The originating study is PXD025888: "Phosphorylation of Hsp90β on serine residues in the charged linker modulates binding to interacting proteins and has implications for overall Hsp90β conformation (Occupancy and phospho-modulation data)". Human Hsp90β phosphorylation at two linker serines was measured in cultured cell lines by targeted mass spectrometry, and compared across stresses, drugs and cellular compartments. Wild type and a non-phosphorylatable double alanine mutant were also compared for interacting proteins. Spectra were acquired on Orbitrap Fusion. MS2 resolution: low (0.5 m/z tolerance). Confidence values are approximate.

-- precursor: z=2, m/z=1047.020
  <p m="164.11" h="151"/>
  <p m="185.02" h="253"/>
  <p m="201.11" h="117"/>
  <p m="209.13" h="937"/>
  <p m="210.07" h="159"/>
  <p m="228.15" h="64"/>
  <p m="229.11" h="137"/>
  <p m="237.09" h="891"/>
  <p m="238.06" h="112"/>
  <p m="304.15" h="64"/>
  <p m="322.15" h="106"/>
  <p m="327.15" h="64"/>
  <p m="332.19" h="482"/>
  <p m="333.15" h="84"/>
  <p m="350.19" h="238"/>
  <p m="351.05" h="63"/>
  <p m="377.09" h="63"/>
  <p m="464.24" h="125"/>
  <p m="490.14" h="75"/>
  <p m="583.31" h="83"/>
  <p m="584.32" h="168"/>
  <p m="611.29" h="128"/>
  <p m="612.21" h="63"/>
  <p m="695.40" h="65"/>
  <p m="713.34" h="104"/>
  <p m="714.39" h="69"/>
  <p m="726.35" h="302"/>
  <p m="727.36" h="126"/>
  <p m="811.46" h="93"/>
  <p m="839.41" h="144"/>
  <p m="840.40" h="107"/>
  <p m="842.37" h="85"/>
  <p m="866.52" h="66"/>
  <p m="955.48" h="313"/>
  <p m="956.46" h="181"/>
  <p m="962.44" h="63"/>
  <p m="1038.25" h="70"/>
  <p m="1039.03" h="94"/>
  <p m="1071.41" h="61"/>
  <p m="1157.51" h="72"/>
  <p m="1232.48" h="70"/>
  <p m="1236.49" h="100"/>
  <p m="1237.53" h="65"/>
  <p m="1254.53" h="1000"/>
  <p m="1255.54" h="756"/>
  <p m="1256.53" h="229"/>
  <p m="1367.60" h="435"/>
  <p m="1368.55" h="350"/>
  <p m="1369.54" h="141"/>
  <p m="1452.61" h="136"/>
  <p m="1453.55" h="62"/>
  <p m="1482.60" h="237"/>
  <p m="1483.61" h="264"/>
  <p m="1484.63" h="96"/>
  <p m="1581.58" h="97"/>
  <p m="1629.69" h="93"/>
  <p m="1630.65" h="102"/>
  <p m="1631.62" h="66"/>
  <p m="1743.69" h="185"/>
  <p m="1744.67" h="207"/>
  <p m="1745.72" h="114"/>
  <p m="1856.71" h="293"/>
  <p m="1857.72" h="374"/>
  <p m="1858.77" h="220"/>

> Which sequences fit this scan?
HVINFDLPSDIEEYVHR(+10)
How sure: almost certain

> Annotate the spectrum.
[(185.02, "y1"), (584.32, "y4"), (713.34, "y5"), (842.37, "y6"), (955.48, "y7"), (1157.51, "y9"), (1254.53, "y10"), (1367.60, "y11"), (1482.60, "y12"), (1629.69, "y13"), (1743.69, "y14"), (1856.71, "y15"), (237.09, "b2"), (350.19, "b3"), (464.24, "b4"), (611.29, "b5"), (726.35, "b6"), (839.41, "b7"), (304.15, "y2-H2O"), (695.40, "y5-H2O"), (1236.49, "y10-H2O"), (332.19, "b3-H2O"), (209.13, "a2"), (583.31, "a5"), (811.46, "a7"), (322.15, "y2 or a3"), (351.05, "b3 iso1"), (612.21, "b5 iso1"), (727.36, "b6 iso1"), (956.46, "y7 iso1"), (1255.54, "y10 iso1"), (1368.55, "y11 iso1"), (1483.61, "y12 iso1"), (1630.65, "y13 iso1"), (1744.67, "y14 iso1"), (1857.72, "y15 iso1")]

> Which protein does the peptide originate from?
ATP-dependent RNA helicase DDX3X (DDX3X, O00571), residues 512 to 528 (shared; other genes: 1).